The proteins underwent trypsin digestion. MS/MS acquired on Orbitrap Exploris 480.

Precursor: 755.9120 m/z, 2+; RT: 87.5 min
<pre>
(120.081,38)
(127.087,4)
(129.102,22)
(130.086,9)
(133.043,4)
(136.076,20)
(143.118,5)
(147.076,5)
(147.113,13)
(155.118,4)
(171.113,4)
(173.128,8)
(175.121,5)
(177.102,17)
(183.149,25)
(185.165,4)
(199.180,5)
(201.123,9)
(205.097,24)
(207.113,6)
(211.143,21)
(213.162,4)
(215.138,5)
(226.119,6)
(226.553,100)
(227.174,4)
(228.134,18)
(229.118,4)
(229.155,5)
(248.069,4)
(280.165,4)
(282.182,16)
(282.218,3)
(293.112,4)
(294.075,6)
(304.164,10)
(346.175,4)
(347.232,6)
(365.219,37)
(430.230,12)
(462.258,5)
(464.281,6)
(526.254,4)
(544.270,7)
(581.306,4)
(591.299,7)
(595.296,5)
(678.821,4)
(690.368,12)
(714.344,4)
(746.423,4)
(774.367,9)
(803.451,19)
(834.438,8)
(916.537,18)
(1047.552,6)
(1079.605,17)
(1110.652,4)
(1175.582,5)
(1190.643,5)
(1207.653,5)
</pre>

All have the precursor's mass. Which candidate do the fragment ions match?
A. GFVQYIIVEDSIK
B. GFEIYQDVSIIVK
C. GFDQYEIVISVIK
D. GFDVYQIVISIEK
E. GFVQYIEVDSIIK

A

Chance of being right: 99%
Peak identities: 120.081 is imm(F), 129.102 is y1-H2O+, 130.086 is y1-NH3+, 136.076 is imm(Y), 147.113 is y1+, 177.102 is a2+, 205.097 is b2+, 304.164 is b3+, 347.232 is y3+, 462.258 is y4+, 591.299 is y5+, 595.296 is b5+, 690.368 is y6+, 803.451 is y7+, 916.537 is y8+, 1079.605 is y9+, 1190.643 is y10-NH3+, 1207.653 is y10+